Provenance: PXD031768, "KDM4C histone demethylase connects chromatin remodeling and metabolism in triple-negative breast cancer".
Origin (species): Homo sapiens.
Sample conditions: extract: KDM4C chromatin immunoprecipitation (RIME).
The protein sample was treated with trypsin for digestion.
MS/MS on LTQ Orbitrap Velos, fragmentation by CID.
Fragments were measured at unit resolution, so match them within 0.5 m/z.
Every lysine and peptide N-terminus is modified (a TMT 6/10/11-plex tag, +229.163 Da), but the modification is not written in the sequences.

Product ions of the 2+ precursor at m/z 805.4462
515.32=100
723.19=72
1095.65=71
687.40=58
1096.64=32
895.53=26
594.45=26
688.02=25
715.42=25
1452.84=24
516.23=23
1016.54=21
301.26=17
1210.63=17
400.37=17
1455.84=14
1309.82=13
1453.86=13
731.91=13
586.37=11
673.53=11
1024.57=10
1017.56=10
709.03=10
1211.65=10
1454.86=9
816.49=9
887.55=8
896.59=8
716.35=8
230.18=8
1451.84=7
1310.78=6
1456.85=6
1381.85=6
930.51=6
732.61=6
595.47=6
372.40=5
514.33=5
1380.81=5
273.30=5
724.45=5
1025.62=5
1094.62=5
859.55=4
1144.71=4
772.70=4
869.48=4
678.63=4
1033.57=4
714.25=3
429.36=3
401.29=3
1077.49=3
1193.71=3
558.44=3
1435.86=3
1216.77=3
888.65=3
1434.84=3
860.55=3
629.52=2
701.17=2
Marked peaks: a1 (273.30), b1 (301.26), a2 (372.40), b2 (400.37), b2 13C (401.29), b3 (515.32), b3 13C (516.23), a4 (558.44), b4 (586.37), y3 (594.45), y3 13C (595.47), b9(2+) or a5 (687.40), b5 (715.42), b5 13C (716.35), b10(2+) (723.19), b6 (816.49), a7 (859.55), b7-H2O (869.48), b7 (887.55), b7 13C (888.65), y6 (895.53), y6 13C (896.59), b8 (1016.54), b8 13C (1017.56), y7 (1024.57), y7 13C (1025.62), y8 (1095.65), y8 13C (1096.64), y9-NH3 (1193.71), y9 (1210.63), y9 13C (1211.65), y10 (1309.82), y10 13C (1310.78)
Putative IDs:
1) AVDAETAEKAF: secure, 99%
PTMs: only the fixed ones | Molecular formula: C66[13C]8H118N14[15N]2O23 | Mass error: +0.8 ppm | Matched intensity: 75% | Bond coverage: 9 of 10 | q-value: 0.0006 | Source protein: Immunoglobulin G-binding protein G (spg, P06654) | Neutral mass: 1608.878 Da | Cleavage: one end was not made by the enzyme | Order not shown by the fragments: K9-A10